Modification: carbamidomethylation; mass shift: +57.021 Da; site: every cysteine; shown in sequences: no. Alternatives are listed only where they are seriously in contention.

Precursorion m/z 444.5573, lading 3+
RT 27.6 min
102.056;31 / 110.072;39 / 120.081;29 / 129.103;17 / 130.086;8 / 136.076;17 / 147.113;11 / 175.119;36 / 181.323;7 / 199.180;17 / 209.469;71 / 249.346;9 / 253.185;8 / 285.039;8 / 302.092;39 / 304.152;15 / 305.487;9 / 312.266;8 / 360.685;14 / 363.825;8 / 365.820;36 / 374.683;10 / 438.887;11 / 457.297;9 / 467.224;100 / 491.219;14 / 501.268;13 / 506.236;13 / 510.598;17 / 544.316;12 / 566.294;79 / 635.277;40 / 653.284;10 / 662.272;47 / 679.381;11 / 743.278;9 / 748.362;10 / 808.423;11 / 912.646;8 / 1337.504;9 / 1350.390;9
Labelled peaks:
* 467.224 = y3+
* 566.294 = y4+
* 635.277 = b5-H2O+
* 110.072 = immonium H
* 175.119 = y1+
* 102.056 = a1+
* 136.076 = immonium Y
* 506.236 = b4-H2O+
* 679.381 = y5+
* 438.887 = prec-NH3+++
* 808.423 = y6+
* 748.362 = b6-H2O+
* 653.284 = b5+
* 374.683 = b6-H2O++
Best match: EKEHEIVYER (99%)
Modifications: none | Elemental formula: C58H90N16O20 | Calculated mass: 1330.6517 Da | Precursor mass error: -1.2 ppm | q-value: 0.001 | Precursor neutral mass: 1330.650 Da | Order not fixed by the main ion series: E1-H4, Y8-E9

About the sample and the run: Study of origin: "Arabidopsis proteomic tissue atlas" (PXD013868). Source organism: Arabidopsis thaliana. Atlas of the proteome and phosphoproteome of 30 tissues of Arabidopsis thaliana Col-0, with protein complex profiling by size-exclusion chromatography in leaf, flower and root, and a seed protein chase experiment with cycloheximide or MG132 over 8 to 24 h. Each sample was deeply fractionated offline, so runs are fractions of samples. The digesting enzyme was trypsin. The instrument in this experiment was Q Exactive HF; ions were fragmented by HCD.